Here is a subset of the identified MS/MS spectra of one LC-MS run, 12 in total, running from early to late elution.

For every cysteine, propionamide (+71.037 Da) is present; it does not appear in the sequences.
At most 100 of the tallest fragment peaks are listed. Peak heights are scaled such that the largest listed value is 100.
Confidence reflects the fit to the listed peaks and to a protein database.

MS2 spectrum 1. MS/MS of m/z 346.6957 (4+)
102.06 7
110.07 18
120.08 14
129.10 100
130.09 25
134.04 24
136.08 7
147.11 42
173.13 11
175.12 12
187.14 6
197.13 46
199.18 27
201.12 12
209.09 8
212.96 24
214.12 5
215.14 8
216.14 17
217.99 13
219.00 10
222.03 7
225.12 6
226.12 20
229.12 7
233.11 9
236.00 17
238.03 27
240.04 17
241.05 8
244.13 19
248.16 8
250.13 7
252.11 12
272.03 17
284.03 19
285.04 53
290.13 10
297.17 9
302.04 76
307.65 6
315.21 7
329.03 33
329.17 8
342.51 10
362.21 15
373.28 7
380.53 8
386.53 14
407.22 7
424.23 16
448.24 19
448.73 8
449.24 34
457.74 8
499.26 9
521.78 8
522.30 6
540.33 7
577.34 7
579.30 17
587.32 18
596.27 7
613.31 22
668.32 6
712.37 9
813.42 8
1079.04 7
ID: LLDKTTVNHNTK
Confidence in the match: 99%
Precursor error: +1.4 ppm; Residues the ladder does not order: none
Fragment matches:
- Imm-H, 110.07
- y1-18, 129.10
- y1-17, 130.09
- y1, 147.11
- a2, 199.18
- y2, 248.16
- y4^2+, 250.13
- y3, 362.21
- y10^3+, 386.53
- y7^2+, 407.22
- y11^3+, 424.23
- y8-18^2+, 448.73
- y8^2+, 457.74
- y4, 499.26
- y9^2+, 521.78
- y10^2+, 579.30
- y5-17, 596.27
- y5, 613.31
- y6, 712.37
- y7, 813.42

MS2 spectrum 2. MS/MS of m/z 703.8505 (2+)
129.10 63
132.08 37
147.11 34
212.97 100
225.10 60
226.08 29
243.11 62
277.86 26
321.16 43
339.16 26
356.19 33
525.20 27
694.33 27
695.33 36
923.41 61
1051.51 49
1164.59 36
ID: NQLKETTEAACK
Confidence in the match: 90%
Precursor error: -0.5 ppm; Residues the ladder does not order: N1-Q2, E5-A10
Fragment matches:
- y1-18, 129.10
- y1, 147.11
- b2-18, 225.10
- b2-17, 226.08
- b2, 243.11
- y2, 321.16
- b3-17, 339.16
- b3, 356.19
- precursor-17^2+, 695.33
- y8, 923.41
- y9, 1051.51
- y10, 1164.59

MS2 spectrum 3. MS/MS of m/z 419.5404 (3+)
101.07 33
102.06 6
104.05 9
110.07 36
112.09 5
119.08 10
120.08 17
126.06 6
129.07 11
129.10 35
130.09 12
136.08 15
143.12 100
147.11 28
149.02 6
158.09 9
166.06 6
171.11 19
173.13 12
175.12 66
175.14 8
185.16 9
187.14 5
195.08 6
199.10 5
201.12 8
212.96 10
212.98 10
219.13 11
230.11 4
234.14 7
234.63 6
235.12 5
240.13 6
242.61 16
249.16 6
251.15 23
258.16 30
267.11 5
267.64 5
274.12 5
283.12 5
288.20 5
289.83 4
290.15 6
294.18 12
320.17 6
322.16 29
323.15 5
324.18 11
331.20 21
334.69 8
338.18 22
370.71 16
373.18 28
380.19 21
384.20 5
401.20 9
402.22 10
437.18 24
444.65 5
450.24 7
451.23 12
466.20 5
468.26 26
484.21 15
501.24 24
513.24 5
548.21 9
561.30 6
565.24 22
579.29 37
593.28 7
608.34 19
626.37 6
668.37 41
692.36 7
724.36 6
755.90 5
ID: IHEAQIQDM[Oxidation]R
Confidence in the match: 99%
Precursor error: +1.2 ppm; Residues the ladder does not order: I1-H2
Fragment matches:
- Imm-Q, 101.07
- Imm-E, 102.06
- Imm-M, 104.05
- Imm-H, 110.07
- Imm-R-17, 112.09
- y1-17, 158.09
- y1, 175.12
- b2, 251.15
- y2-64, 258.16
- y4-18^2+, 274.12
- y4^2+, 283.12
- b5^2+, 290.15
- y2, 322.16
- b6-17^2+, 338.18
- y3-64, 373.18
- b3, 380.19
- y3, 437.18
- b4, 451.23
- internal HEAQ, 466.20
- y4-64, 501.24
- y4-17, 548.21
- y4, 565.24
- b5, 579.29
- b6, 692.36

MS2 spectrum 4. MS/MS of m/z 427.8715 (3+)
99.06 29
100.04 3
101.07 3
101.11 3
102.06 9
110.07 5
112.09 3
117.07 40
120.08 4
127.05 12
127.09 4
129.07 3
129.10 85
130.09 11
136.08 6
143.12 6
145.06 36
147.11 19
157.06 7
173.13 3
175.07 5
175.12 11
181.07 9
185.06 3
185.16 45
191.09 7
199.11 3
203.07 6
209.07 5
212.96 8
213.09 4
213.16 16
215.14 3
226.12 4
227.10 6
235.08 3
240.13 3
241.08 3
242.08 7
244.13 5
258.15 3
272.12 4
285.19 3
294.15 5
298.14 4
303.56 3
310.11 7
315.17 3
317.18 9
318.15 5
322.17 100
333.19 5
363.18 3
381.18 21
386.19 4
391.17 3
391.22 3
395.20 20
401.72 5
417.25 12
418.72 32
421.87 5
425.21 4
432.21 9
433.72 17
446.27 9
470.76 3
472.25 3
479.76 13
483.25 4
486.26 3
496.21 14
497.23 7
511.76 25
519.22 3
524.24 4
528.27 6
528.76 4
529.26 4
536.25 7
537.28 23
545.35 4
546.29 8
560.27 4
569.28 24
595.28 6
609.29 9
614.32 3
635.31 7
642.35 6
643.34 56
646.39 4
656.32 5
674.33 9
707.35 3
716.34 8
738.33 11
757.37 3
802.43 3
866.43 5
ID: GSDGVKELDSM[Oxidation]K
Confidence in the match: 99%
Precursor error: +0.7 ppm; Residues the ladder does not order: G1-S2
Fragment matches:
- Imm-K, 101.11
- Imm-E, 102.06
- a2, 117.07
- b2-18, 127.05
- y1-18, 129.10
- y1-17, 130.09
- b2, 145.06
- y1, 147.11
- b3-18, 242.08
- internal DGV, 272.12
- internal GVK, 285.19
- y2, 294.15
- y3-64, 317.18
- y3, 381.18
- y7-64^2+, 401.72
- precursor-18^3+, 421.87
- y7-17^2+, 425.21
- y4-64, 432.21
- y7^2+, 433.72
- y9-64^2+, 479.76
- y8^2+, 483.25
- internal KELD, 486.26
- y4, 496.21
- y9^2+, 511.76
- y10-64^2+, 537.28
- y10-18^2+, 560.27
- y10^2+, 569.28
- y5, 609.29
- y6-64, 674.33
- y6, 738.33
- y7-64, 802.43
- y7, 866.43

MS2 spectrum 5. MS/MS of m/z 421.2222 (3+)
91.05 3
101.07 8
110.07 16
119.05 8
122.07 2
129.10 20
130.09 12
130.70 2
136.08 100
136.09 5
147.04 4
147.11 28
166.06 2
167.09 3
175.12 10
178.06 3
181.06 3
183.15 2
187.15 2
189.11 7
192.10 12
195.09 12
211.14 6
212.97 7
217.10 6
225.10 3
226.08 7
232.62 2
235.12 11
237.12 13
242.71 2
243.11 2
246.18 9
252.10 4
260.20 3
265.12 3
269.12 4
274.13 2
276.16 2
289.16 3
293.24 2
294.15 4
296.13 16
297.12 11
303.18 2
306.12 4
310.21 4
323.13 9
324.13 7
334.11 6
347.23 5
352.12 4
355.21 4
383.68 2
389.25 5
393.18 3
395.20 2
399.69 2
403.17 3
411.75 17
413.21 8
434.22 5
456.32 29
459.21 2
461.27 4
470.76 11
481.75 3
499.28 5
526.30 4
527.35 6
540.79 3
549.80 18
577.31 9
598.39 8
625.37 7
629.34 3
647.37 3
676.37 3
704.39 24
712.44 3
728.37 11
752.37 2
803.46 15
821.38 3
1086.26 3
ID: YTGHVGSVNSIK
Confidence in the match: 99%
Precursor error: -1.2 ppm; Residues the ladder does not order: S7-V8
Fragment matches:
- Imm-H, 110.07
- y1-18, 129.10
- y1-17, 130.09
- Imm-Y, 136.08
- y1, 147.11
- internal GH-28, 167.09
- internal GH, 195.09
- a2, 237.12
- y2, 260.20
- b2, 265.12
- internal GHV, 294.15
- internal TGH, 296.13
- y3, 347.23
- internal TGHV, 395.20
- y4, 461.27
- y9^2+, 470.76
- y10^2+, 499.28
- y11-18^2+, 540.79
- y11^2+, 549.80
- y6, 647.37
- y7, 704.39
- y8, 803.46

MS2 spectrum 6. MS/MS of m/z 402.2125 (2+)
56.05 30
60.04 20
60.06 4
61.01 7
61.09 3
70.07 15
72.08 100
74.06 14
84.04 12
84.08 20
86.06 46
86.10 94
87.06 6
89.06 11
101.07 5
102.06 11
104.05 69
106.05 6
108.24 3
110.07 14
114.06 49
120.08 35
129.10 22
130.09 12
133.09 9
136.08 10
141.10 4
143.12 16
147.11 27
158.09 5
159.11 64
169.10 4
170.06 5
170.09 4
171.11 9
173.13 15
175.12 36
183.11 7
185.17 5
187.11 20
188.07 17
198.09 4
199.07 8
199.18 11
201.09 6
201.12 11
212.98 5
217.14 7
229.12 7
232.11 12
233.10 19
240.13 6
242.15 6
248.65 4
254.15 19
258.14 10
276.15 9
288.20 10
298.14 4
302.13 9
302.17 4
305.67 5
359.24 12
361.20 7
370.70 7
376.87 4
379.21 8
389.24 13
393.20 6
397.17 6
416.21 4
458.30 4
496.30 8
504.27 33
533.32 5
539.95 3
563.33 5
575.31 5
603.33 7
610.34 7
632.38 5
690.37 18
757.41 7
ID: [Acetyl]-ASVDLEK
Confidence in the match: 99%
Precursor error: +4.0 ppm; Residues the ladder does not order: none
Fragment matches:
- Imm-S, 60.04
- Imm-V, 72.08
- Imm-E-18, 84.04
- Imm-K-17, 84.08
- a1, 86.06
- Imm-L/I, 86.10
- Imm-E, 102.06
- b1, 114.06
- y1-18, 129.10
- y1-17, 130.09
- y1, 147.11
- b2, 201.09
- y2-18, 258.14
- y2, 276.15
- internal SVD, 302.13
- y5^2+, 302.17
- y3, 389.24
- precursor-18^2+, 393.20
- b4-18, 397.17
- y4, 504.27
- y5, 603.33
- y6, 690.37

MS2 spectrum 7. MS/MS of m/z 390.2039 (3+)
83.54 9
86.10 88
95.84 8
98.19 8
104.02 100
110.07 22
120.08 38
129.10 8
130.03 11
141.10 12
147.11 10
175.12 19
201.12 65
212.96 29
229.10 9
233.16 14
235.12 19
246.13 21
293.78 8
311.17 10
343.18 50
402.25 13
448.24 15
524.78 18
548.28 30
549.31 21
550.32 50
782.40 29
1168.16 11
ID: CVLPHMIER
Confidence in the match: 99%
Precursor error: +0.5 ppm; Residues the ladder does not order: C1-V2, M6-E8
Fragment matches:
- Imm-L/I, 86.10
- Imm-H, 110.07
- y1, 175.12
- a2, 246.13
- b5^2+, 311.17
- y5^2+, 343.18
- y7^2+, 448.24
- y4, 548.28
- y6, 782.40

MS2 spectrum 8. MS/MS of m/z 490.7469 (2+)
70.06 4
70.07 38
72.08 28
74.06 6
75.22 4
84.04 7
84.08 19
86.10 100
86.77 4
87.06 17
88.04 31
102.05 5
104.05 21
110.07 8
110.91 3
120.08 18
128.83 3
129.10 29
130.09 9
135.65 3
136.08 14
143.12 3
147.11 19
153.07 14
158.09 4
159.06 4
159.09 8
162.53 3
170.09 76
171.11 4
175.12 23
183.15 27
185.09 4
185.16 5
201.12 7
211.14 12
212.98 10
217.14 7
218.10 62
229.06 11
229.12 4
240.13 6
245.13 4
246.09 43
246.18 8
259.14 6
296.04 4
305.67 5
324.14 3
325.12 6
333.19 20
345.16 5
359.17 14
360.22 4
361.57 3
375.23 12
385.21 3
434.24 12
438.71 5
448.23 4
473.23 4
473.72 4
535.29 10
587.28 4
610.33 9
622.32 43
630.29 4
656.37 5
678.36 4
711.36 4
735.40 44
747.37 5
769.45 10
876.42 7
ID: NMLSTTWK
Confidence in the match: 99%
Precursor error: -0.5 ppm; Residues the ladder does not order: N1-M2
Fragment matches:
- Imm-T, 74.06
- Imm-K-17, 84.08
- Imm-L/I, 86.10
- a1, 87.06
- Imm-M, 104.05
- y1-18, 129.10
- y1-17, 130.09
- y1, 147.11
- Imm-W, 159.09
- internal LS, 201.12
- internal ML-28, 217.14
- a2, 218.10
- b2-17, 229.06
- internal ML, 245.13
- b2, 246.09
- y4-18^2+, 259.14
- y2, 333.19
- b3, 359.17
- y3, 434.24
- y4, 535.29
- y5, 622.32
- b6-18, 630.29
- y6, 735.40

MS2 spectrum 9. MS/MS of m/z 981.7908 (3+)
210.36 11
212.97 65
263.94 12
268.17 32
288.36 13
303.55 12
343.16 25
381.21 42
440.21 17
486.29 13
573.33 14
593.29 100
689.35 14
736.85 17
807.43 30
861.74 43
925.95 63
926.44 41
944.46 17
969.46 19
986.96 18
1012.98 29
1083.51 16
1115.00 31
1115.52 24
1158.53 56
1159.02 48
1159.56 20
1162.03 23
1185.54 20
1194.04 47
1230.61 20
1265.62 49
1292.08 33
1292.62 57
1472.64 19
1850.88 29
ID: VSSSPVASGM[Oxidation]SSPSGGSTVSFSHTLPDFSK
Confidence in the match: 90%
Precursor error: -3.3 ppm; Residues the ladder does not order: V1-S4, P5-V6, G9-M10, P13-V19, S20-S22, T24-L25, P26-D27, F28-K30
Fragment matches:
- internal PVA, 268.17
- b4-18, 343.16
- y3, 381.21
- b5-18, 440.21
- y5, 593.29
- y6-17, 689.35
- y7, 807.43
- y18^2+, 925.95
- y8, 944.46
- y19^2+, 969.46
- y20^2+, 1012.98
- y22^2+, 1115.00
- y23^2+, 1158.53
- y24-64^2+, 1162.03
- y24-17^2+, 1185.54
- y24^2+, 1194.04
- y11, 1265.62
- y26^2+, 1292.08
- y18, 1850.88

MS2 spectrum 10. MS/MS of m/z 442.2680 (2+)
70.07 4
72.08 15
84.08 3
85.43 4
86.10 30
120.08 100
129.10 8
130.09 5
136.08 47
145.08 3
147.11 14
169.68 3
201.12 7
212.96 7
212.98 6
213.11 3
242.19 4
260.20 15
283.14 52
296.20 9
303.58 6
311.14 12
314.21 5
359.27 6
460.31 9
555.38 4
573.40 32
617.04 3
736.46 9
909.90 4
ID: FYLTVLK
Confidence in the match: 99%
Precursor error: -0.0 ppm; Residues the ladder does not order: none
Fragment matches:
- Imm-V, 72.08
- Imm-K-17, 84.08
- Imm-L/I, 86.10
- Imm-F, 120.08
- y1-18, 129.10
- y1-17, 130.09
- Imm-Y, 136.08
- y1, 147.11
- internal TV, 201.12
- y2-18, 242.19
- y2, 260.20
- a2, 283.14
- internal LTV-18, 296.20
- b2, 311.14
- internal LTV, 314.21
- y3, 359.27
- y4, 460.31
- y5-18, 555.38
- y5, 573.40
- y6, 736.46

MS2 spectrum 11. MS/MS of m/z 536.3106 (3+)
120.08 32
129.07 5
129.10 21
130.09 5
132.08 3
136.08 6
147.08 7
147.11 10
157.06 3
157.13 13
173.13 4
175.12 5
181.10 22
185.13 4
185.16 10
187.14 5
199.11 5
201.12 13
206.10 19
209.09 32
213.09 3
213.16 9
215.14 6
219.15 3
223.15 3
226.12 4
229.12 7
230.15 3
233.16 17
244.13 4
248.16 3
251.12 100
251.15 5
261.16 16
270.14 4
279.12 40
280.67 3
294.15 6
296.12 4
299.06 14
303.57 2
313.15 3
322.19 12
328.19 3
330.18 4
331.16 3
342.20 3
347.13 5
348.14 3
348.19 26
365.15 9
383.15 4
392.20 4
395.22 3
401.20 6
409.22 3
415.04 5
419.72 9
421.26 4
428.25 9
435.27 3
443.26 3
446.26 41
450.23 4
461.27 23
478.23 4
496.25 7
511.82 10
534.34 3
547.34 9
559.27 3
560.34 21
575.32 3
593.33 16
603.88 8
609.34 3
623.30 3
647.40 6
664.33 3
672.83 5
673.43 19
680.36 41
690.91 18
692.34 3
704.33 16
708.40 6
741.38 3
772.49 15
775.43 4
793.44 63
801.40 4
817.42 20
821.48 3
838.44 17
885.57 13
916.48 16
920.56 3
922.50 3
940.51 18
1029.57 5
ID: EPSSLAHIVIVISNK
Confidence in the match: 99%
Precursor error: +0.6 ppm; Residues the ladder does not order: E1-P2
Fragment matches:
- y1-18, 129.10
- y1-17, 130.09
- y1, 147.11
- a2, 199.11
- b2-18, 209.09
- y2-17, 244.13
- y2, 261.16
- y5^2+, 280.67
- b3-18, 296.12
- internal LAH, 322.19
- y3-18, 330.18
- y3-17, 331.16
- y3, 348.19
- b4-18, 383.15
- b8-18^2+, 409.22
- internal AHIV, 421.26
- internal LAHI, 435.27
- y4-18, 443.26
- y4, 461.27
- y9^2+, 511.82
- y10^2+, 547.34
- y5, 560.34
- y11^2+, 603.88
- y12^2+, 647.40
- y6, 673.43
- y13^2+, 690.91
- b7-18, 704.33
- y7, 772.49
- b8-18, 817.42
- y8, 885.57
- b9-18, 916.48
- b10-18, 1029.57
Looks chimeric with: MFLSFPTTK [z=2] - y2 248.16, b2 279.12, b3 392.20, y4 446.26, y5 593.33, y6 680.36, y7 793.44, y8 940.51

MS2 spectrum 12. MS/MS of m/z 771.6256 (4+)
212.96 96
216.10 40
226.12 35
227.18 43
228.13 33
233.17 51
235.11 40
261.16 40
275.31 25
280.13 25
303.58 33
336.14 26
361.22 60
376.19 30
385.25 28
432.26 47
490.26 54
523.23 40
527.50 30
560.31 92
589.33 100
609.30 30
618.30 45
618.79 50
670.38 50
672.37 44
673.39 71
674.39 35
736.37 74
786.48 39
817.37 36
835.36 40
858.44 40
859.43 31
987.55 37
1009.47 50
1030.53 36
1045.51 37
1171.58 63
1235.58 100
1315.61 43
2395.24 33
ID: FLDM[Oxidation]PQSPLFTLNLNTPESWM[Oxidation]VESVR
Confidence in the match: 90%
Precursor error: -1.5 ppm; Residues the ladder does not order: F1-L2, P5-S7, P8-L9, F10-T16, P17-E18, S19-W20, S24-R26
Fragment matches:
- a2, 233.17
- b2, 261.16
- y3, 361.22
- b3, 376.19
- y4, 490.26
- b4, 523.23
- y5, 589.33
- y10^2+, 618.30
- y6-64, 672.37
- y6, 736.37
- b7-18, 817.37
- b7, 835.36
- y7-64, 858.44
- y8, 1009.47
- b9, 1045.51
- y10-64, 1171.58
- y10, 1235.58

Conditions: Species sampled: Bos taurus. Sample conditions: strain: German Holstein; material: kidney cortex and medulla; medium: total mixed ration, 15% crude protein. The proteins underwent trypsin digestion. Acquisition instrument: Q Exactive HF.